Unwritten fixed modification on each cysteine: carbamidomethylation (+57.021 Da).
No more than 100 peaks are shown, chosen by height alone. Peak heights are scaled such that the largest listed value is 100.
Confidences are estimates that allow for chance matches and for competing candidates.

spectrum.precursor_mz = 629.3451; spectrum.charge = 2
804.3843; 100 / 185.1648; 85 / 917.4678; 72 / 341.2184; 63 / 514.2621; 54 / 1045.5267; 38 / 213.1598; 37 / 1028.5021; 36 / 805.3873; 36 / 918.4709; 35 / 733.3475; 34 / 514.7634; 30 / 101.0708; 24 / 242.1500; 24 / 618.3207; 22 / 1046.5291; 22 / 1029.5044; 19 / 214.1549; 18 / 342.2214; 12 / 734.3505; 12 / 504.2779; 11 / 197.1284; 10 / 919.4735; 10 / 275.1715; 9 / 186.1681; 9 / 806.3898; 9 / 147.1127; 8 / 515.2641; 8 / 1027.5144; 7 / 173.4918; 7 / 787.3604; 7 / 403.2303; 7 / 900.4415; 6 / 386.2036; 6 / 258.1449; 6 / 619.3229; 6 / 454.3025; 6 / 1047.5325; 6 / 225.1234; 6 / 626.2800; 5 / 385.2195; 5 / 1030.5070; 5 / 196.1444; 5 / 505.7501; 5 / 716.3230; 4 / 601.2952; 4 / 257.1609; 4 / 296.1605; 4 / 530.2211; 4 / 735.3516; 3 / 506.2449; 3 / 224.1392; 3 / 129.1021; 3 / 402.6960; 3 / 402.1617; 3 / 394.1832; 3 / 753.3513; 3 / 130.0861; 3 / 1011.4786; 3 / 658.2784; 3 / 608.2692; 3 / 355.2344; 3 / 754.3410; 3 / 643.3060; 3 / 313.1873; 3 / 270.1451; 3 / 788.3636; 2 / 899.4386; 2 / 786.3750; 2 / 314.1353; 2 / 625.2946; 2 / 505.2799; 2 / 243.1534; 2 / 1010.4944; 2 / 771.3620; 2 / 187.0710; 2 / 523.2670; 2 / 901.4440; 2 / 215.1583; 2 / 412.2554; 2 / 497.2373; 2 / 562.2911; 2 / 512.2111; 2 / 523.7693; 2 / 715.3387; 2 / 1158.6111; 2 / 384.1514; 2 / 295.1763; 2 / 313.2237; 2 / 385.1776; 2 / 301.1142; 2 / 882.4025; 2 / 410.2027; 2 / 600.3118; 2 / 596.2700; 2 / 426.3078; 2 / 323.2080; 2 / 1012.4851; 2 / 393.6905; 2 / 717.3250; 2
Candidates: {"VIQIADNTQQK": "99%"}
PTMs: none
Error: +2.5 ppm
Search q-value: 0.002
Measured neutral mass: 1256.676 Da
Peak identities:
804.3843 y7
185.1648 a2
917.4678 y8
341.2184 b3
514.2621 y9-H2O++
1045.5267 y9
213.1598 b2
1028.5021 y9-NH3
805.3873 y7 iso1
918.4709 y8 iso1
733.3475 y6
514.7634 y9-H2O++ iso1
101.0708 Imm-Q
242.1500 IQ internal
618.3207 y5
1046.5291 y9 iso1
1029.5044 y9-NH3 iso1
214.1549 IQ-CO internal
342.2214 b3 iso1
734.3505 y6 iso1
504.2779 y4
919.4735 y8 iso2
275.1715 y2
186.1681 a2 iso1
806.3898 y7 iso2
147.1127 y1
515.2641 y9-H2O++ iso2
1027.5144 y9-H2O
787.3604 y7-NH3
403.2303 y3
900.4415 y8-NH3
386.2036 y3-NH3
258.1449 y2-NH3
619.3229 y5 iso1
454.3025 b4
1047.5325 y9 iso2
385.2195 y3-H2O
1030.5070 y9-NH3 iso2
716.3230 y6-NH3
601.2952 y5-NH3
257.1609 y2-H2O
735.3516 y6 iso2
129.1021 y1-H2O
402.6960 y7++
402.1617 ADNT internal
394.1832 y7-NH3++
130.0861 y1-NH3
355.2344 IQI internal
313.1873 QIA internal
788.3636 y7-NH3 iso1
786.3750 y7-H2O
505.2799 y4 iso1
243.1534 IQ internal iso1
187.0710 AD internal
523.2670 y9++
901.4440 y8-NH3 iso1
215.1583 IQ-CO internal iso1
523.7693 y9++ iso1
715.3387 y6-H2O
1158.6111 y10
313.2237 a3
301.1142 ADN internal
600.3118 y5-H2O
426.3078 a4
323.2080 b3-H2O
393.6905 y7-H2O++
717.3250 y6-NH3 iso1

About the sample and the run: enzyme=trypsin. Peptides were fragmented with HCD and the spectra were recorded on Orbitrap Fusion.